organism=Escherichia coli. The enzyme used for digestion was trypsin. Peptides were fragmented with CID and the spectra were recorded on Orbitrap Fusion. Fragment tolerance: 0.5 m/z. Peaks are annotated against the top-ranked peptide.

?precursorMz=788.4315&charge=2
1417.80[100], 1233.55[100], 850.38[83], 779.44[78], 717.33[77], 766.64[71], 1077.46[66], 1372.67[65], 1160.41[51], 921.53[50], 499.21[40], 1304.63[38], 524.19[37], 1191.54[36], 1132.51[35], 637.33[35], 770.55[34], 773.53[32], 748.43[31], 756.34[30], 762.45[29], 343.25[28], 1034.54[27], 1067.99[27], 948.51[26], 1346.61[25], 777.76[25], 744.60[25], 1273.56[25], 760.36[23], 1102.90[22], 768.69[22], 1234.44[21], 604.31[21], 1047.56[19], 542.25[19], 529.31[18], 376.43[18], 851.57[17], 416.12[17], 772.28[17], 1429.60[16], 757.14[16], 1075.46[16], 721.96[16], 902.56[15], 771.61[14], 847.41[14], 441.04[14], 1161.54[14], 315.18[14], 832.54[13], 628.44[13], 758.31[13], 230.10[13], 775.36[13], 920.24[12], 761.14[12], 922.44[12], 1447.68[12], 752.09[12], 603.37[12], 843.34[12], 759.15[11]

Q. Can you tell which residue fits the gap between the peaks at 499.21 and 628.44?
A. The gap equals 129.23 and corresponds to glutamate (E), which has a residue mass of 129.04.

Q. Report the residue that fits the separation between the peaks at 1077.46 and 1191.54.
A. The match is asparagine (N): gap 114.08, residue mass 114.04.

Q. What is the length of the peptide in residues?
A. Peptide length = 12 residues.

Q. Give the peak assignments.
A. y(4)+ (499.21); y(5)+ +E (628.44); y(9)+ (1075.46); y(10)+ +G (1132.51); y(11)+ +T (1233.55); b(1)+ +[TMT6plex]-L (343.25); b(6)+ (762.45); b(7)+ +W (948.51); b(8)+ +E (1077.46); b(9)+ +N (1191.54); b(10)+ +I (1304.63); a(1)+ (315.18); a(2)+ (416.12); precursor-H2O++ (779.44); y(11)+ 13C (1234.44)

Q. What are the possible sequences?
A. [TMT6plex]-LTGGGFWENIPR (99%)

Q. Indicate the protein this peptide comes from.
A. Phosphoribosylformylglycinamidine cyclo-ligase (purM, Q8XAC5), residues 248 to 259.

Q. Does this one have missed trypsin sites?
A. No site was missed.